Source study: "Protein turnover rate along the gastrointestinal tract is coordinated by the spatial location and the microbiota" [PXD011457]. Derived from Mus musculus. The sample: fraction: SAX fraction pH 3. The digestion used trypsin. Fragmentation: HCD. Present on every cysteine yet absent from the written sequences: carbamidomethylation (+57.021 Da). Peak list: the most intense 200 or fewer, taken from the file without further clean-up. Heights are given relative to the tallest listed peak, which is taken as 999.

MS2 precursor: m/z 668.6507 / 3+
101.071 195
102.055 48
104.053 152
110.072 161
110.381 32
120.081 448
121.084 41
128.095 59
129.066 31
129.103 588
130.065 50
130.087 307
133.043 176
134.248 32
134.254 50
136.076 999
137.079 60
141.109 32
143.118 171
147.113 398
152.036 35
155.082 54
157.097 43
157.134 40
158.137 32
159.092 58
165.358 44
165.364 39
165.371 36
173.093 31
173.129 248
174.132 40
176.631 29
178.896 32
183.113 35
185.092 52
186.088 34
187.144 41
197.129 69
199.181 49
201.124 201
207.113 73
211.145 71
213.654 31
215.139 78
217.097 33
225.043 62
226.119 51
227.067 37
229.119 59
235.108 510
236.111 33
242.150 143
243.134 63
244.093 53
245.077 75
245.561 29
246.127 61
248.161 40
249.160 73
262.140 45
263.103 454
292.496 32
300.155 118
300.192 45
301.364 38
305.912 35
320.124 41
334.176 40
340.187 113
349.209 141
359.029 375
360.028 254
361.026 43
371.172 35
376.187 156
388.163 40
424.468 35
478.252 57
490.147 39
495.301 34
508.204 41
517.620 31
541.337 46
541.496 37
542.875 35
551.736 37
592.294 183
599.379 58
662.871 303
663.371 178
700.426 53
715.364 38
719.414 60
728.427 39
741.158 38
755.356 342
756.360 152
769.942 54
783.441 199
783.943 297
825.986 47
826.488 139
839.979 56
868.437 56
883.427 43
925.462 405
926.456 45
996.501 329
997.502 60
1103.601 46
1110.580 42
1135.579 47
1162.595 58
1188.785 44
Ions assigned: 147.113 y1; 248.161 y2; 349.209 y3; 478.252 y4; 592.294 y5; 755.356 y6; 868.437 y7; 925.462 y8; 996.501 y9; 263.103 b2; 376.187 b3; 129.103 y1-H2O; 130.087 y1-NH3; 235.108 a2; 129.066 int. AG; 186.088 int. QG; 242.150 int. LQ; 244.093 int. NE; 334.176 int. GIY; 508.204 int. YNET; 101.071 Q immonium; 102.055 E immonium; 120.081 F immonium; 133.043 C(cam) immonium; 136.076 Y immonium; 121.084 F immonium M+1; 137.079 Y immonium M+1; 236.111 a2 M+1; 756.360 y6 M+1; 997.502 y9 M+1
Best hit: DFLQGSSCIAGIYNETTK
Confidence in the match: 0.99
Modifications: only the fixed ones; Molecular formula: C86H134N22O31S; Monoisotopic mass: 2002.9306 Da; Precursor error: -0.2 ppm; Matched intensity: 52%; Bond coverage: 11 of 17; Taxon: Mus musculus; Measured neutral mass: 2002.930 Da